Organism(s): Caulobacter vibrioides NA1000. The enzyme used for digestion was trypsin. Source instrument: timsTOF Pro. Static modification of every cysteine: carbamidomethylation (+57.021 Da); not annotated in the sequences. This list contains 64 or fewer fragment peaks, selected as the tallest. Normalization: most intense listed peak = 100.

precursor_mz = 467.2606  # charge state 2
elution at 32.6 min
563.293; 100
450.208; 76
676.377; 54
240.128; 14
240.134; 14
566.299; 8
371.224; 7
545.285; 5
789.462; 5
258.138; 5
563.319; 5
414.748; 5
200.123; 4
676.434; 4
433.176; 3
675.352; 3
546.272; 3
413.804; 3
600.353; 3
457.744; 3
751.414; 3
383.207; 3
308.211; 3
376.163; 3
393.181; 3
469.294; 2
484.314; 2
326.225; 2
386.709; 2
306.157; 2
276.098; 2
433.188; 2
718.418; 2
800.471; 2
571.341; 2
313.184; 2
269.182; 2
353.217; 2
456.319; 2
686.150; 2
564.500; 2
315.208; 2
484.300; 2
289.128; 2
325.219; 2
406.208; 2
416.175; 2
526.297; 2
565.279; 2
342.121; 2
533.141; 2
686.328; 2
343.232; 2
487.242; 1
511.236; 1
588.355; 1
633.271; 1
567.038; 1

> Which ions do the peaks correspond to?
240.134 b3-H2O; 276.098 internal-GSM; 289.128 y2-NH3; 306.157 y2; 343.232 a4; 353.217 b4-H2O; 371.224 b4; 376.163 y3-NH3; 393.181 y3; 433.188 y4-NH3; 450.208 y4; 484.314 b5; 545.285 y5-H2O; 546.272 y5-NH3; 563.293 y5; 676.377 y6; 789.462 y7

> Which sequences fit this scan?
GSLLIGSMR
P(correct): 0.99
Lower-ranked matches: none found